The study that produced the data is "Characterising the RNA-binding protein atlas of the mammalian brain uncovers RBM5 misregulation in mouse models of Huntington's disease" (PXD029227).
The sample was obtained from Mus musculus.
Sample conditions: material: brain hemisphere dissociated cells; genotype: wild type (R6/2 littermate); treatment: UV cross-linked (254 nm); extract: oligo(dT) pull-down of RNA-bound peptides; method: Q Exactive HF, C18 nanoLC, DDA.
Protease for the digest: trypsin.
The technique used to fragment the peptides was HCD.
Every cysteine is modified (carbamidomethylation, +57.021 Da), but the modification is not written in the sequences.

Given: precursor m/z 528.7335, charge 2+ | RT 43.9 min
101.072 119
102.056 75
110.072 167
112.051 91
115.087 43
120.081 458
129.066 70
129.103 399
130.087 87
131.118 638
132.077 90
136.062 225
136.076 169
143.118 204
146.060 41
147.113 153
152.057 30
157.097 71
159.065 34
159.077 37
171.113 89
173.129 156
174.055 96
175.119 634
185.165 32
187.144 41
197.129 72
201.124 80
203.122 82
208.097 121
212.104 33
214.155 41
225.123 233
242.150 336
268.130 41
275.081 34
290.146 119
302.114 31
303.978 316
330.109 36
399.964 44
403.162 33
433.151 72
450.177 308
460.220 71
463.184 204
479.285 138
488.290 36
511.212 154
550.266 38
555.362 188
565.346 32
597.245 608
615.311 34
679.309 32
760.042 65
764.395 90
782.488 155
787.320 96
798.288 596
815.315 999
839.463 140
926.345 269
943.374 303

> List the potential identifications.
#1 LQW(diox)FCDR, 0.90

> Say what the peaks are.
101.072: imm(Q) | 120.081: imm(F) | 175.119: y1 | 214.155: a2 | 225.123: b2-NH3 | 242.150: b2 | 290.146: y2 | 433.151: y3-NH3 | 450.177: y3 | 460.220: b3 | 463.184: y6-H2O++ | 597.245: y4 | 798.288: y5-NH3 | 815.315: y5 | 926.345: y6-NH3 | 943.374: y6

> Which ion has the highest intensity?
What appears at m/z 815.315 is y5, namely the last 5 residues (WFCDR), charge 1+.